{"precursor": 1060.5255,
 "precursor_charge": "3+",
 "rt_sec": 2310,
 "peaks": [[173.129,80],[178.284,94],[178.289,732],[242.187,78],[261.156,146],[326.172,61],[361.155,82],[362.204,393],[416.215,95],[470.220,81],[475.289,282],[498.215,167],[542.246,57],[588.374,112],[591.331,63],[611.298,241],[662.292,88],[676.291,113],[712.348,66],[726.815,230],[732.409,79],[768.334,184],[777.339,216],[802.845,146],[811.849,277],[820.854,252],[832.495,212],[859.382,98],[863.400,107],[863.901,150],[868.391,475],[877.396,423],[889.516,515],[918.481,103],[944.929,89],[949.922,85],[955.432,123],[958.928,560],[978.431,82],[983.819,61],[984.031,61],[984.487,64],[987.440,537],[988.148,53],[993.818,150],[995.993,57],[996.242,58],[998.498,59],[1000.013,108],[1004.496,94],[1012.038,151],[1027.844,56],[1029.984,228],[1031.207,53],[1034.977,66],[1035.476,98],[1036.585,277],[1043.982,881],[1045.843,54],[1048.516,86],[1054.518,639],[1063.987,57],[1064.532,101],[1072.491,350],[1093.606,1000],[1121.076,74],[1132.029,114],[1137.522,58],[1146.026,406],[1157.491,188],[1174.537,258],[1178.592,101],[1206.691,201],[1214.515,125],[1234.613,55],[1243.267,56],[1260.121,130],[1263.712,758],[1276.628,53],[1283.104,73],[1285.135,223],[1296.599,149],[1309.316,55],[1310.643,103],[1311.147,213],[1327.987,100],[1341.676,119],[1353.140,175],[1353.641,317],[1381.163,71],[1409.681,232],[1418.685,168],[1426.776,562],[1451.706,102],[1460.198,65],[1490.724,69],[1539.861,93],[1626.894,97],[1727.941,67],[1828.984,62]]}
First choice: ETISETYDLEYGTDQLEIHVDAIKPGDK
Reliability: 90%
Other contenders: n/a
Formula: C139H215N33O52 | Theoretical neutral mass: 3178.5194 Da | Mass error: +11.1 ppm | Matched intensity: 12% | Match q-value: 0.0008 | Taxon: Escherichia coli | Order not shown by the fragments: E1-T2, S4-E5, G12-K24, P25-K28
Peak annotations: b3-H2O 326.172, y4 416.215, b5-H2O 542.246, y17^2 918.481, y26^3 983.819, y18^2 1000.013, p-H2O^3 1054.518, y19^2 1064.532, y20^2 1121.076, y21^2 1178.592, y22^2 1260.121, y23^2 1310.643, y23^2 M+1 1311.147, y25-H2O^2 1409.681, y25^2 1418.685

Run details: Taxonomy: Escherichia coli. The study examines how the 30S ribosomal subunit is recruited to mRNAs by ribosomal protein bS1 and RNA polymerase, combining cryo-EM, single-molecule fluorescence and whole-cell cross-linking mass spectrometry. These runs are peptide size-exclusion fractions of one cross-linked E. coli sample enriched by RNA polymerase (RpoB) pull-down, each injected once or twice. Experimental condition: fraction: peptide SEC fraction 6. Digest: trypsin. Precursors were fragmented using HCD; instrument: Orbitrap Fusion Lumos.